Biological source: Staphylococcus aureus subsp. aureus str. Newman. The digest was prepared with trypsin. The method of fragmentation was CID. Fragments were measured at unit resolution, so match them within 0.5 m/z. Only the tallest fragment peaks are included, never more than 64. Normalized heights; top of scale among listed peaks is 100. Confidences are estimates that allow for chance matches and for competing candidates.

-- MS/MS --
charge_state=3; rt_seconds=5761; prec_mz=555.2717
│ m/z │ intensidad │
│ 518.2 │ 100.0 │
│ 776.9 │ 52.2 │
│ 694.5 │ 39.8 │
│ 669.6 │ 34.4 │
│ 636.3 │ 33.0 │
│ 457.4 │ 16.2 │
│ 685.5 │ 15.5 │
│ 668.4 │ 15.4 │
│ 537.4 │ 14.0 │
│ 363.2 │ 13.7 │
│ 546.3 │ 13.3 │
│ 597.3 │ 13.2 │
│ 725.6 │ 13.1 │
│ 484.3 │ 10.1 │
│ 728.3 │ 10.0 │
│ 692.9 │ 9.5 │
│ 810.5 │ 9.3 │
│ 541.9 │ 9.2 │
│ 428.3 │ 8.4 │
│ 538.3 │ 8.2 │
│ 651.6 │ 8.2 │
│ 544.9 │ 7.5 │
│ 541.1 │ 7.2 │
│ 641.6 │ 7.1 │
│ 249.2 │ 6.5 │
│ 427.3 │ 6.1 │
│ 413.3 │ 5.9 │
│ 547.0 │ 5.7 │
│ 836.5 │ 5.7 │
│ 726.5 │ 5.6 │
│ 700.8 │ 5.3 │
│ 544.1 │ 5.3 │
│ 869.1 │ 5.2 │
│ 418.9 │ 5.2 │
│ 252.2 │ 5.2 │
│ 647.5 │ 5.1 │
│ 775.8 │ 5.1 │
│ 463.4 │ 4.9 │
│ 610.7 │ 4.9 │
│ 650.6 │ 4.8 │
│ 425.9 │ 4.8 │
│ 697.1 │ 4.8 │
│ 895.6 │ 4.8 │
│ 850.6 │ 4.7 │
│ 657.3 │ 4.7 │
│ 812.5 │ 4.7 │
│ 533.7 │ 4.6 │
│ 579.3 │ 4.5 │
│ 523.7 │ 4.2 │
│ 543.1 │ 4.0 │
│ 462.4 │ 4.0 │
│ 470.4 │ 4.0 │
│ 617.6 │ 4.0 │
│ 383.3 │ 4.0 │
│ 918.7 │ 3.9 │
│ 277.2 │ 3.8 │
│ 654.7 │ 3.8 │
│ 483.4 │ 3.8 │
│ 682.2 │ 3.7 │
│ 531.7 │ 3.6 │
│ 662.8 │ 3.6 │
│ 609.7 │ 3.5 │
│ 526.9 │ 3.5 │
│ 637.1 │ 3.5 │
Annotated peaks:
428.3  y4
363.2  y7++ +PSL
484.3  y9++ +IE
694.5  y12++ +PYC(cam)
277.2  b2 +YI
537.4  b4 +PY
810.5  b6 +C(cam)I
685.5  y12-H2O++
Sequences that fit: {"YIPYC(cam)IEPSLGADR(+10)": 0.98}
Molecular formula: C68[13C]6H112N14[15N]4O23S | Calculated monoisotopic mass: 1662.7951 Da | Explained intensity: 18% | Bond coverage: 6 of 13 | Protein: Glycine--tRNA ligase (glyQS, A6QHA8) | Residues: 324-337 | Protein's organism: Staphylococcus aureus | Residues whose order the peaks leave open: Y1-I2, P3-Y4, P8-L10, G11-R14